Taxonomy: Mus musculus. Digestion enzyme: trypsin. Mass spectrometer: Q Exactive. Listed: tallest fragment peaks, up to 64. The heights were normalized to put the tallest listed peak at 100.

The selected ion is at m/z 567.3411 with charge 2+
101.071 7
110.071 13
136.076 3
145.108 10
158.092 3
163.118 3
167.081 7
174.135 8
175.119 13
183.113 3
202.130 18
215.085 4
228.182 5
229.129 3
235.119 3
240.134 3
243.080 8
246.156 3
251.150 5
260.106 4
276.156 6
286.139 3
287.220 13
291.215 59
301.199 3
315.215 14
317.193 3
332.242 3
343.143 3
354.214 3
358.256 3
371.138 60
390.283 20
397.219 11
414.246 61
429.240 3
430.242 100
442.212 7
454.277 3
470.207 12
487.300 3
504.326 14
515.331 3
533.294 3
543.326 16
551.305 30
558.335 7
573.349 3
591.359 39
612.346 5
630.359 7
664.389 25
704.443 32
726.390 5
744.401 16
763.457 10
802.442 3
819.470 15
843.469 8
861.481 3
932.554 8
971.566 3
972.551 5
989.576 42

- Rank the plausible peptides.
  {"[+144.1021]-GLDISNVK[+144.1021]": "99%"}

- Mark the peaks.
  145.108,tag ion
174.135,a1
202.130,b1
287.220,a2
291.215,y1
315.215,b2
390.283,y2
430.242,b3
487.300,y3-NH3
504.326,y3
515.331,a4
543.326,b4
558.335,parent-H2O²⁺
573.349,y4-H2O
591.359,y4
612.346,b5-H2O
630.359,b5
704.443,y5
726.390,b6-H2O
744.401,b6
802.442,y6-NH3
819.470,y6
843.469,b7
932.554,y7

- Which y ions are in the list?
  y1, y2, y3, y4, y5, y6 and y7.

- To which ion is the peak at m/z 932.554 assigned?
  The signal at m/z 932.554 is annotated y7: the last 7 residues (LDISNVK), charge 1+.

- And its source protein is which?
  Putative ATP-dependent RNA helicase Pl10 (D1Pas1, P16381), residues 503 to 510; it is shared, with other genes numbering 2.

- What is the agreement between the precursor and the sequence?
  Expected m/z 567.3421; deviation -1.7 ppm.